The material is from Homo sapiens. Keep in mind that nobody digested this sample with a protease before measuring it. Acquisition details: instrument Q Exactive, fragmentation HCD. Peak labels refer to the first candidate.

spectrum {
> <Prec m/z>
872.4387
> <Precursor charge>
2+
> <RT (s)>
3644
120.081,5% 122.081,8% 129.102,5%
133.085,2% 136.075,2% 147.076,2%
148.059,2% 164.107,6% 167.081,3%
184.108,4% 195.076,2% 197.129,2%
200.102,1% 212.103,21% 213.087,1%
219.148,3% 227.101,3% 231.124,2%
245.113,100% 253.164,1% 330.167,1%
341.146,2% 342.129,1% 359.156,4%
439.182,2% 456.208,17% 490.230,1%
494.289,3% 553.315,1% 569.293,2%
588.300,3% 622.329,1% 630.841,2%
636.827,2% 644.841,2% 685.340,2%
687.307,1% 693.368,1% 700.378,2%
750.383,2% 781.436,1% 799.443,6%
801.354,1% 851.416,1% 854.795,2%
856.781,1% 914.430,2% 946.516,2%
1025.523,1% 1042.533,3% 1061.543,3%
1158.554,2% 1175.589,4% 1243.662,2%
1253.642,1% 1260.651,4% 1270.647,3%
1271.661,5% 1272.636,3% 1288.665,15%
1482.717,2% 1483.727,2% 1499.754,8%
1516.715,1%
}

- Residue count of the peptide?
  It has 15 residues.

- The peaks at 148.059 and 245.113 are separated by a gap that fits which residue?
  A difference of 97.054 is observed; it matches proline (P), residue mass 97.053.

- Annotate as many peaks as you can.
  148.059 → y1 +E
245.113 → y2 +P
359.156 → y3 +N
456.208 → y4 +P
569.293 → y5 +L
700.378 → b6
799.443 → b7 +V
946.516 → b8 +F
1061.543 → b9 +D
1175.589 → b10 +N
588.300 → b10++
1288.665 → b11 +L
644.841 → b11++
693.368 → b12++ +P
1499.754 → b13 +N
750.383 → b13++
227.101 → y2-H2O
341.146 → y3-H2O
342.129 → y3-NH3
439.182 → y4-NH3
494.289 → b4-H2O
781.436 → b7-H2O
1158.554 → b10-NH3
1270.647 → b11-H2O
1271.661 → b11-NH3
1482.717 → b13-NH3
219.148 → a2
184.108 → int. PN-CO
212.103 → int. PN
490.230 → int. FDNL
120.081 → imm. F
1483.727 → b13-NH3 M+1

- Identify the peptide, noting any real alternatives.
  1) FVKHSTVFDNLPNPE	high